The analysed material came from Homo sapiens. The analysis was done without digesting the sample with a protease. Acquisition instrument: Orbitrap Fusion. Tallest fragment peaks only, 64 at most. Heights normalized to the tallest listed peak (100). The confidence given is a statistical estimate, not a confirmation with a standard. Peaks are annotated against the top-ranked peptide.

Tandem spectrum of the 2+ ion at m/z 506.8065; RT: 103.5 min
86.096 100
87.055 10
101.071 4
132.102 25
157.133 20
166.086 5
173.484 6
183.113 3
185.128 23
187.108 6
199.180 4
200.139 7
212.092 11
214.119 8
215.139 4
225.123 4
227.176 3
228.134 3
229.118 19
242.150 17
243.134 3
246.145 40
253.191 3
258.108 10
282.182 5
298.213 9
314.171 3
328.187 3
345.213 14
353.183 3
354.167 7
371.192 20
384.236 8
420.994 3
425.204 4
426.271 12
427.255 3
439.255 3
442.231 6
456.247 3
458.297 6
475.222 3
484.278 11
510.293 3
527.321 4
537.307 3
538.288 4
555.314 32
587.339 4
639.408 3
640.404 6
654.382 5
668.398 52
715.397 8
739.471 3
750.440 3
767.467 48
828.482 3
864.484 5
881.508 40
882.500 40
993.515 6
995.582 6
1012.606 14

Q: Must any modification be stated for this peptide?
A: The answer is no.

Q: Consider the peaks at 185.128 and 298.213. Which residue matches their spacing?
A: Difference 113.085, in line with leucine or isoleucine (L/I) (residue mass 113.084).

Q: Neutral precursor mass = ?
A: 1011.598 Da. Working: subtract the proton mass 1.00728 from the m/z, then multiply by 2.

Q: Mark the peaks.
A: 86.096 (immonium L/I), 668.398 (b6), 767.467 (b7), 246.145 (y2), 881.508 (b8), 555.314 (b5), 132.102 (y1), 185.128 (b2), 371.192 (int LQE), 157.133 (a2), 229.118 (y2-17), 242.150 (int LQ), 345.213 (y3), 1012.606 (p), 426.271 (b4), 484.278 (int LLQE), 87.055 (immonium N), 258.108 (int QE), 298.213 (b3), 715.397 (y6), 214.119 (int VN), 458.297 (y4), 640.404 (a6), 864.484 (b8-17), 527.321 (a5), 215.139 (int EI-28), 538.288 (b5-17), 225.123 (int EI-18), 101.071 (immonium Q), 587.339 (y5), 199.180 (int LL-28), 228.134 (y2-18), 828.482 (y7), 750.440 (b7-17), 739.471 (a7), 328.187 (y3-17), 353.183 (int LQE-18), 456.247 (int EIVN), 243.134 (int EI), 227.176 (int LL), 537.307 (b5-18)

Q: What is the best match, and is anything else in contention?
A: ALLQEIVNI
ID confidence: confident
Next best: nothing close

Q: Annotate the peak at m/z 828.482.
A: m/z 828.482 is assigned as y7, that is, the last 7 residues (LQEIVNI), charge 1+.